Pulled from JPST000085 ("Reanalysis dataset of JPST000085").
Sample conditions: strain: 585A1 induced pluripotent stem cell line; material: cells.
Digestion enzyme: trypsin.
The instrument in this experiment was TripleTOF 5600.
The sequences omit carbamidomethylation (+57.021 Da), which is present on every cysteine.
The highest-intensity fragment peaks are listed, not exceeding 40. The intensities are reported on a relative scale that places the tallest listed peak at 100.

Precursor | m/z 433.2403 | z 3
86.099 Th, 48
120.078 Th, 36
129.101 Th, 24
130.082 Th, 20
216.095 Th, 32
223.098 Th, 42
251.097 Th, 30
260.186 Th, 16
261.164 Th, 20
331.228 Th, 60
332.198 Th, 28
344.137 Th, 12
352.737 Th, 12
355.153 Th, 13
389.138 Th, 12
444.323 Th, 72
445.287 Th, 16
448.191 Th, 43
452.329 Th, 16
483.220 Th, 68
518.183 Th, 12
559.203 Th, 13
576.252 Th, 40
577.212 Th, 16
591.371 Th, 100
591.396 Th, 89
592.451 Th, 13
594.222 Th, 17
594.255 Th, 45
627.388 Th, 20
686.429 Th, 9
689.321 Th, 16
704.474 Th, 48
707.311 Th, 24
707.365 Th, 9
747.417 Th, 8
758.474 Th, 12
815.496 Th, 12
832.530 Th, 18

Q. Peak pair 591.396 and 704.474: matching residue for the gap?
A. For a gap of 113.078, the match is leucine or isoleucine (L/I), with residue mass 113.084.

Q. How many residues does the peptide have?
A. 11 amino acid residues.

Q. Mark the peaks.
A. 591.40 (y(5)) | 444.32 (y(4)) | 331.23 (y(3)) | 86.10 (L/I immonium) | 704.47 (y(6)) | 594.26 (b(5)) | 448.19 (b(4)-H2O) | 576.25 (b(5)-H2O) | 120.08 (F immonium) | 332.20 (int(FLA)) | 129.10 (y(1)-H2O) | 832.53 (y(7)) | 689.32 (b(6)-H2O) | 352.74 (y(6)(2+)) | 815.50 (y(7)-NH3)

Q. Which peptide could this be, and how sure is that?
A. SYSQQLFLALK
Confidence: 0.99

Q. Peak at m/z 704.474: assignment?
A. For m/z 704.474, the assignment is y(6): the last 6 residues (LFLALK), charge 1+.

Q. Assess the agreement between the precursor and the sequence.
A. Calculated m/z 433.2432 implies an error of -6.7 ppm.

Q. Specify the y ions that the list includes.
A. y3, y4, y5, y6 and y7.